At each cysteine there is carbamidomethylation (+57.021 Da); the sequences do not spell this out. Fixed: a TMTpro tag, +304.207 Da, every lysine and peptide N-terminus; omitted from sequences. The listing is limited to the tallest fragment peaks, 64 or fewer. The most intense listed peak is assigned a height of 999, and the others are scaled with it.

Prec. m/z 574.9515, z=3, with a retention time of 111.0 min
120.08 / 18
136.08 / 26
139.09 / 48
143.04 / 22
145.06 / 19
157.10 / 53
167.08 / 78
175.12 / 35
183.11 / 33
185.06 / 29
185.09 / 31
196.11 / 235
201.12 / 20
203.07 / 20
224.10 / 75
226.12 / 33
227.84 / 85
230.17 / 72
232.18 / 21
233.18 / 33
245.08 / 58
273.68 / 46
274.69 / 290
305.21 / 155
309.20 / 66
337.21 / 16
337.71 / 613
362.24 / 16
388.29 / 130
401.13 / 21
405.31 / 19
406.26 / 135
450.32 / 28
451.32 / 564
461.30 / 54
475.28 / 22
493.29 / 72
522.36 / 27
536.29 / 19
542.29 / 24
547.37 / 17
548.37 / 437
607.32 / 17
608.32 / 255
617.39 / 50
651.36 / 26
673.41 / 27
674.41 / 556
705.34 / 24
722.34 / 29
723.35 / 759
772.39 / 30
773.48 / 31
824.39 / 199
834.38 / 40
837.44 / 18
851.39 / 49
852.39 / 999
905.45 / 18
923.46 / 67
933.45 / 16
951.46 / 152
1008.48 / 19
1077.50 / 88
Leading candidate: TSDDEVGS[+79.9663]PK
Reliability: very strong
Alternative assignments: none
Elemental formula: C57[13C]14H118N13[15N]4O29P; Calculated mass: 1721.8370 Da; Precursor mass error: -2.5 ppm; Bond coverage: 9 of 9; Protein's organism: Homo sapiens; Residues whose order the peaks leave open: none
Peak assignments: {"451.32": "y1 +K", "548.37": "y2 +P", "274.69": "y2^2", "772.39": "y4 +GS[+79.9663]", "406.26": "b1 +T", "493.29": "b2 +S", "608.32": "b3 +D", "723.35": "b4 +D", "852.39": "b5 +E", "951.46": "b6 +V", "1008.48": "b7 +G", "617.39": "y3-98", "309.20": "y3-98^2", "674.41": "y4-98", "337.71": "y4-98^2", "773.48": "y5-98", "475.28": "b2-18", "705.34": "b4-18", "834.38": "b5-18", "933.45": "b6-18", "1077.50": "b8-98", "824.39": "a5", "923.46": "a6", "542.29": "precursor-98^3", "157.10": "int(VG)", "185.06": "int(SD-18)", "203.07": "int(SD)", "245.08": "int(DE)", "305.21": "tag ion"}

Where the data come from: Derived from Homo sapiens. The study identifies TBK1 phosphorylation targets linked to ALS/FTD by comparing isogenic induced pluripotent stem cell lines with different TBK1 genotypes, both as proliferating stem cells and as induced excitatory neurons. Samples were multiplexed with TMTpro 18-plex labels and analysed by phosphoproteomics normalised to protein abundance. Sample conditions: method: TMTpro 18-plex, Orbitrap HCD MS2. Digestion enzyme: trypsin. The fragmentation method was HCD.